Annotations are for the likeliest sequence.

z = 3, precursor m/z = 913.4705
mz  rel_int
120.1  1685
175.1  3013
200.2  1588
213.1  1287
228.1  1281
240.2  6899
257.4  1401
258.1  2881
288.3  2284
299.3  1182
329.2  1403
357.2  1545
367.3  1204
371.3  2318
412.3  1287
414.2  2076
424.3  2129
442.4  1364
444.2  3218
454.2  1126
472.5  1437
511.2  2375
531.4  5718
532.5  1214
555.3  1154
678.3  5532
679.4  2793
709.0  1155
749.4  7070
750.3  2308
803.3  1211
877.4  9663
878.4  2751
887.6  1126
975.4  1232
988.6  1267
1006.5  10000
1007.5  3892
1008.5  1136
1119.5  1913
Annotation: y1 +R 175.1 | y2 +L 288.3 | y4 +GV 444.2 | y5 +S 531.4 | y6 +F 678.3 | y7 +A 749.4 | y8 +Q 877.4 | y9 +E 1006.5 | y10 +L 1119.5 | b3 +GTV 258.1 | b4 +L 371.3 | b5 +A 442.4 | y9-H2O 988.6 | b3-H2O 240.2 | b5-H2O 424.3 | b6-H2O 511.2 | b15-H2O²⁺ 709.0 | a5 414.2 | imm. F 120.1 | y5 13C 532.5 | y6 13C 679.4 | y7 13C 750.3 | y8 13C 878.4 | y9 13C 1007.5
Putative peptide: GTVLASGPTETTFTAANLEQAFSGVLR 0.90
Modified residues: none | Precursor mass error: -0.9 ppm | Bond coverage: 12 of 26 | Measured neutral mass: 2737.390 Da | Order taken from the database: G1-V3, S6-N17, G24-V25

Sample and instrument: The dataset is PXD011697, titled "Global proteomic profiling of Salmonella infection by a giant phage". enzyme=trypsin. Instrument = Orbitrap Fusion Lumos. MS2 resolution: low (0.5 m/z tolerance).